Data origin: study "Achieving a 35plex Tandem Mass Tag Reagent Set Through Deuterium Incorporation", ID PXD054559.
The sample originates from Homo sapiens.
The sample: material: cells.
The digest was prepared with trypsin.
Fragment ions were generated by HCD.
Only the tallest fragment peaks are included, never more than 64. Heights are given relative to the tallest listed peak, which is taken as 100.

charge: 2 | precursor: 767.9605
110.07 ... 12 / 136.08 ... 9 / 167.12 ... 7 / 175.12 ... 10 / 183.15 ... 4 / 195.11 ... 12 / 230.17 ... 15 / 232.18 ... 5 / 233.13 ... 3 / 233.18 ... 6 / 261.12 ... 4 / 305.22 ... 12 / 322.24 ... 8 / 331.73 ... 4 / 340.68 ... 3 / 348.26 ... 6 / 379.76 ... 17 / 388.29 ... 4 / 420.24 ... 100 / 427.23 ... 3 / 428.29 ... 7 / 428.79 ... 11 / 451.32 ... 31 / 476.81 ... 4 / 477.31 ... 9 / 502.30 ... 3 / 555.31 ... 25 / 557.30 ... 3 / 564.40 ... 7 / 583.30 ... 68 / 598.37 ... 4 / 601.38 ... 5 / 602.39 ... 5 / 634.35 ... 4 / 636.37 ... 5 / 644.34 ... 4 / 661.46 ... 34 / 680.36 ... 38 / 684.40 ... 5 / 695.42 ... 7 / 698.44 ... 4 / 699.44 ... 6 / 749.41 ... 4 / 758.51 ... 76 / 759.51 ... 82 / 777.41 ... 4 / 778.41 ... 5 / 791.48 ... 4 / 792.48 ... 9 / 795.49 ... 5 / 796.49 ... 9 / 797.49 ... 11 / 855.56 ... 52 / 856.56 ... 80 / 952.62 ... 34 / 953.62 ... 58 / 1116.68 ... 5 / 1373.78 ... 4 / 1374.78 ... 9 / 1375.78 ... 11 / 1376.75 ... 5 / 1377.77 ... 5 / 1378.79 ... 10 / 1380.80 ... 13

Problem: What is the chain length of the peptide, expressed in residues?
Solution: Residue count: 8.

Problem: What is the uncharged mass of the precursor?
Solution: That works out to 1533.906 Da: (m/z − 1.00728) × 2.

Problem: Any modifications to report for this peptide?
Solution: Yes. Modification list: a TMTpro tag on the N-terminus and a TMTpro tag on K8.

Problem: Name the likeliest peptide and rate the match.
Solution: {"(tmtpro)-DYPPPPLK(tmtpro)": 0.99}

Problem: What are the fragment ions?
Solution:
451.32  y1
564.40  y2
661.46  y3
758.51  y4
379.76  y4++
855.56  y5
428.29  y5++
952.62  y6
476.81  y6++
420.24  b1
583.30  b2
680.36  b3
777.41  b4
555.31  a2
749.41  a4
167.12  int. PP-CO
195.11  int. PP
233.13  int. YP-CO
261.12  int. YP
502.30  int. PPPPL
136.08  immonium Y
305.22  intact tag

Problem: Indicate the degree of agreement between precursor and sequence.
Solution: We calculate m/z 767.9599, so the error is +0.8 ppm.

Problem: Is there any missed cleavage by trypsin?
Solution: None present.

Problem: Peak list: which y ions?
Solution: y1, y2, y3, y4, y5 and y6.